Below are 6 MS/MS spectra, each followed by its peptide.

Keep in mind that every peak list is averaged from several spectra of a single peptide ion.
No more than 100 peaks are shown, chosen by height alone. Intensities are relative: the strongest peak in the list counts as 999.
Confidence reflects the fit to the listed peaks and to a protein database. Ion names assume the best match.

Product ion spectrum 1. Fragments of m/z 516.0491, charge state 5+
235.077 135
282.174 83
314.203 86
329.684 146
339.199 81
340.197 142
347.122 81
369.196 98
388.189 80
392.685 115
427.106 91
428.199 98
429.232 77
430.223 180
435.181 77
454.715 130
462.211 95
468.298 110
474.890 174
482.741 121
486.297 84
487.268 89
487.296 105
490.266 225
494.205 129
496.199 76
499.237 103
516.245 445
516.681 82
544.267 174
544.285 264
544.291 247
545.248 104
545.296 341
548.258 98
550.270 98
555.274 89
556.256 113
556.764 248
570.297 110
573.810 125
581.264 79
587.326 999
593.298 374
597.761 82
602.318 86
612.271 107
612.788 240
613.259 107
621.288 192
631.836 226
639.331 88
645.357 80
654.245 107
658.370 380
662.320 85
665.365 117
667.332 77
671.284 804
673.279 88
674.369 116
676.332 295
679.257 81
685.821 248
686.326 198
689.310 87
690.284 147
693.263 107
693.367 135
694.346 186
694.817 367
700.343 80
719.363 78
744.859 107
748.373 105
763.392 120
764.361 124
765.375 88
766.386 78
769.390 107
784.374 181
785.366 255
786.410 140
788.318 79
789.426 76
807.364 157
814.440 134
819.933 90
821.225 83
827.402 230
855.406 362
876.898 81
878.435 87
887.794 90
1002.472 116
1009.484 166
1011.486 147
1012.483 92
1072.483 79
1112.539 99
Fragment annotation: y4 486.297; y9 1011.486; y10 1112.539; y10 2+ 556.764; y11 2+ 621.288; y12 2+ 694.817; y21 3+ 807.364; b4 556.256; b5 671.284; b6 784.374; b6 2+ 392.685; b7 855.406; b7 2+ 428.199; b8 1002.472; b9 2+ 545.248; y6-NH3 693.367; y8-H2O 878.435; y10-NH3 2+ 548.258; y11-H2O 2+ 612.271; y11-NH3 2+ 612.788; y12-H2O 2+ 685.821; b5-NH3 654.245; b9-NH3 1072.483; a7 827.402; internal-PNK 340.197; y12-H2O 2+ isotope 686.326; y9 isotope 1012.483
Best candidate: RHFDDIAFSVFETDEGHSPNKK, high
Formula: C114H166N32O37 | Theoretical neutral mass: 2575.2092 Da | Share of listed intensity explained: 32% | Order taken from the database: H2-D4, D14-S18, P19-K22

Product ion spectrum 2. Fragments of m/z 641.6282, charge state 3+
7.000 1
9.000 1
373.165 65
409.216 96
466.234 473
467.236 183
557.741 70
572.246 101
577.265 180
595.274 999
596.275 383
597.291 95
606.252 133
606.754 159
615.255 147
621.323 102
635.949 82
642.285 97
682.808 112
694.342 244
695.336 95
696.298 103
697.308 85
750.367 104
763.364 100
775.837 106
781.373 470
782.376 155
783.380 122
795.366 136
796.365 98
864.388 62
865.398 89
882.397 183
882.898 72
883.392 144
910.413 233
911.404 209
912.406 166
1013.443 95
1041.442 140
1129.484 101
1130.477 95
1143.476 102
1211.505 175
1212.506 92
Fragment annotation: y3 409.216; y4 466.234; y5 595.274; y6 694.342; y7 781.373; y8 910.413; y9 1041.442; y12 2+ 682.808; y13 2+ 775.837; y16 2+ 911.404; b4 373.165; b6 696.298; b7 795.366; b8 882.397; b9 1013.443; b11 2+ 615.255; y5-H2O 577.265; y7-H2O 763.364; b8-H2O 864.388; b11-H2O 1211.505; b11-H2O 2+ 606.252; parent-NH3 3+ 635.949; y4 isotope 467.236; y5 isotope 596.275; b11-H2O 2+ isotope 606.754; y6 isotope 695.336; b6 isotope 697.308; y7 isotope 782.376; y7 2nd isotope 783.380; b7 isotope 796.365; b8 isotope 883.392; b11-H2O isotope 1212.506
Best candidate: TGDVWHVSMESVEGYAR, high
Formula: C83H123N23O28S | Theoretical neutral mass: 1921.8629 Da | Share of listed intensity explained: 84% | Order taken from the database: G2-V4, Y15-R17

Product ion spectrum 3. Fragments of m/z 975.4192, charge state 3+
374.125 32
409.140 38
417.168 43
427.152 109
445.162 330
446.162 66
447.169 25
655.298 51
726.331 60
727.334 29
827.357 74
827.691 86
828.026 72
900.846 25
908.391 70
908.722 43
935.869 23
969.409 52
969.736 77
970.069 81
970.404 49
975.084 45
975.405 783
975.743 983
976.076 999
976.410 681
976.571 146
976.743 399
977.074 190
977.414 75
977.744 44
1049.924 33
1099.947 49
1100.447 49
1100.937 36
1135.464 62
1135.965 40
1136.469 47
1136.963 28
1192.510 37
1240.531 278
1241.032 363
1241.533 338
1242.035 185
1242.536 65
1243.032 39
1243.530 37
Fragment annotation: y19 2+ 1099.947; y20 2+ 1135.464; b5 374.125; b6 445.162; b8 655.298; b9 726.331; b24 2+ 1192.510; b6-H2O 427.152; a6 417.168; parent-H2O 3+ 969.409; parent 3+ 975.405; b6 isotope 446.162; b6 2nd isotope 447.169; b9 isotope 727.334; parent-H2O 3+ isotope 969.736; parent-H2O 3+ 2nd isotope 970.069; parent-H2O 3+ 3rd isotope 970.404; parent 3+ isotope 975.743; parent 3+ 2nd isotope 976.076; parent 3+ 3rd isotope 976.410; y19 2+ isotope 1100.447; y19 2+ 2nd isotope 1100.937; y20 2+ isotope 1135.965; y20 2+ 2nd isotope 1136.469; y20 2+ 3rd isotope 1136.963
Best candidate: SDGGGAPLATDIANGHMVC[Carbamidomethyl]GC[Carbamidomethyl]DNIAYC[Carbamidomethyl]K, fairly high
Formula: C118H186N36O43S4 | Theoretical neutral mass: 2923.2357 Da | Share of listed intensity explained: 64% | Order taken from the database: S1-G5, P7-L8, T10-I24, A25-K28

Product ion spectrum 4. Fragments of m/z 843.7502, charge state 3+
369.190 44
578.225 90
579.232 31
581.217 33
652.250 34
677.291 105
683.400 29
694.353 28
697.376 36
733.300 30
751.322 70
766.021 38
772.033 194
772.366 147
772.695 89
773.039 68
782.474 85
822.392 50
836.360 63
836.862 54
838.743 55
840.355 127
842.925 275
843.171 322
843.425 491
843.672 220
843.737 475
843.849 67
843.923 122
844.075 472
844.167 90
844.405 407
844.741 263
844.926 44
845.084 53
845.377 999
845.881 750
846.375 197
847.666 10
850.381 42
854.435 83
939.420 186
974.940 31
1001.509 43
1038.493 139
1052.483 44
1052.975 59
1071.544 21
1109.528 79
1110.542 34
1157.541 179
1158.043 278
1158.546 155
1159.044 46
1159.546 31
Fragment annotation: y3 369.190; y8 854.435; y20 2+ 1052.483; y22 2+ 1157.541; y22 3+ 772.033; b7 683.400; b8 782.474; b19 2+ 974.940; b22 2+ 1109.528; parent 3+ 843.737; y22 3+ isotope 772.366; y22 3+ 2nd isotope 772.695; y22 3+ 3rd isotope 773.039; parent 3+ isotope 844.075; parent 3+ 2nd isotope 844.405; parent 3+ 3rd isotope 844.741; y20 2+ isotope 1052.975; y22 2+ isotope 1158.043; y22 2+ 2nd isotope 1158.546; y22 2+ 3rd isotope 1159.044
Best candidate: SKPISGLVQC[Carbamidomethyl]STQDSSGTDLVGHR, fairly high
Formula: C103H173N33O39S | Theoretical neutral mass: 2528.2289 Da | Share of listed intensity explained: 39% | Order taken from the database: S1-K2, P3-I4, S5-L7, Q9-S16, G17-D19, L20-V21, H23-R24

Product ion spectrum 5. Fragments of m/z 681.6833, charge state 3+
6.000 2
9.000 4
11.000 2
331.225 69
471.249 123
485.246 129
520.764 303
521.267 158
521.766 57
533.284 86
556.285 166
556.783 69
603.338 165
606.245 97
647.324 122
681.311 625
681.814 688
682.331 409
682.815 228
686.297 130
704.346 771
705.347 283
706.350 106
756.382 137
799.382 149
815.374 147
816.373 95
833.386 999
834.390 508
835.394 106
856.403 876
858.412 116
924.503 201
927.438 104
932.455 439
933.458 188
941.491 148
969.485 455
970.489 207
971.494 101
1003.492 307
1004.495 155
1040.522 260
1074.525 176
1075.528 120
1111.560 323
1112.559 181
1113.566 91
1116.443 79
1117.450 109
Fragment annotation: y3 331.225; y5 533.284; y6 647.324; y7 704.346; y8 833.386; y9 932.455; y10 1003.492; y11 1074.525; b6 686.297; b7 799.382; b8 856.403; b9 969.485; b9 2+ 485.246; b10 1040.522; b10 2+ 520.764; b11 1111.560; b11 2+ 556.285; y8-H2O 815.374; a9 941.491; b10 2+ isotope 521.267; b10 2+ 2nd isotope 521.766; b11 2+ isotope 556.783; y7 isotope 705.347; y7 2nd isotope 706.350; y8-H2O isotope 816.373; y8 isotope 834.390; y8 2nd isotope 835.394; y9 isotope 933.458; b9 isotope 970.489; b9 2nd isotope 971.494; y10 isotope 1004.495; y11 isotope 1075.528; b11 isotope 1112.559; b11 2nd isotope 1113.566
Best candidate: SSERPELGIAAVEGNSDAIK, high
Formula: C85H143N25O33 | Theoretical neutral mass: 2042.0280 Da | Share of listed intensity explained: 73% | Order taken from the database: S1-E6, S16-D17, A18-K20

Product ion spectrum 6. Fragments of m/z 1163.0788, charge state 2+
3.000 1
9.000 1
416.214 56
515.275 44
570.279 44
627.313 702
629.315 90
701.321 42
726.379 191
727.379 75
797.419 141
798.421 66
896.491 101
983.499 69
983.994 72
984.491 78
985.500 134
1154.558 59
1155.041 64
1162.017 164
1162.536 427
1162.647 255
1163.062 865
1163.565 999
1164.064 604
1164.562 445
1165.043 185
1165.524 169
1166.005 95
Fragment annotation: y4 416.214; y6 627.313; y7 726.379; y8 797.419; y9 896.491; y19 2+ 983.499; b6 570.279; b7 701.321; parent-NH3 2+ 1154.558; parent 2+ 1163.062; y7 isotope 727.379; y8 isotope 798.421; y19 2+ isotope 983.994; y19 2+ 2nd isotope 984.491; parent-NH3 2+ isotope 1155.041; parent 2+ isotope 1163.565; parent 2+ 2nd isotope 1164.064; parent 2+ 3rd isotope 1164.562
Best candidate: SSNAPLMTDLDGNIVAVPNPSGR, fairly high
Formula: C97H161N29O35S | Theoretical neutral mass: 2324.1431 Da | Share of listed intensity explained: 75% | Order taken from the database: S1-A4, P5-L6, T8-I14, P18-N19, P20-R23

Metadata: Sampled organism(s): Zea mays. Fragmentation was done with CID.